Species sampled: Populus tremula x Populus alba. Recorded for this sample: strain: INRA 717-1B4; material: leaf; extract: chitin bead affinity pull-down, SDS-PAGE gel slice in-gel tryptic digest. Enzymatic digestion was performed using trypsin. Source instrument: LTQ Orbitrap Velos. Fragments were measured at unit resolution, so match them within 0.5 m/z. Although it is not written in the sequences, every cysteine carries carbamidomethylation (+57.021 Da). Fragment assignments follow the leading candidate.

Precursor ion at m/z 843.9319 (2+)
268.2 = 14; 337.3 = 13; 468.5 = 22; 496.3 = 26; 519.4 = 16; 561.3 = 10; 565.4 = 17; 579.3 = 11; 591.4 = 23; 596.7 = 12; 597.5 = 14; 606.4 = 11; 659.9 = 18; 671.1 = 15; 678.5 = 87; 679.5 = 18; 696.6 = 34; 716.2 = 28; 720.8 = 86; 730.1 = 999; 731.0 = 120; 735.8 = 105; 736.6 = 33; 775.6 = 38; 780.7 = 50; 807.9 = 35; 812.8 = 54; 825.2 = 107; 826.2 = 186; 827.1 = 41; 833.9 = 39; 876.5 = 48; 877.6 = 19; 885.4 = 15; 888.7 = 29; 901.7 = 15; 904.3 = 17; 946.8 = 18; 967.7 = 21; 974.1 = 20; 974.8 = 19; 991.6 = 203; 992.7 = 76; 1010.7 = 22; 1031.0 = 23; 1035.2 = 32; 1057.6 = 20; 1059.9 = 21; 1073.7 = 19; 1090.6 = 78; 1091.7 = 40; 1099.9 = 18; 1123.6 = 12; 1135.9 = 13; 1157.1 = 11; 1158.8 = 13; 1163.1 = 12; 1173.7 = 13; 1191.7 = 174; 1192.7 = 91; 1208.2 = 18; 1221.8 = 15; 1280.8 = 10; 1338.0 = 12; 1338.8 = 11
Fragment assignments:
m/z 591.4: y5
m/z 876.5: y8 +GVE
m/z 991.6: y9 +N[Deamidated]
m/z 1090.6: y10 +V
m/z 1191.7: y11 +T
m/z 730.1: y14++ +PGI
m/z 696.6: b7
m/z 967.7: b10 +N[Deamidated]GV
m/z 678.5: b7-H2O
m/z 468.5: a5
m/z 720.8: y6 or y14-H2O++
m/z 679.5: b7-H2O iso1
m/z 877.6: y8 iso1
m/z 992.7: y9 iso1
m/z 1091.7: y10 iso1
m/z 1192.7: y11 iso1
ID: DLPGITVN[Deamidated]GVESTLDR (90%)
Mods: deamidation on N8 | Formula: C71H119N19O28 | Precursor error: +1.2 ppm | Intensity explained: 58% | Bond coverage: 7 of 15 | Protein match: Beta-adaptin-like protein (D5086_0000211630, A0A4U5PL59) | Position in protein: 819-834 | Order not shown by the fragments: D1-L2, P3-I5, G9-V10, S12-R16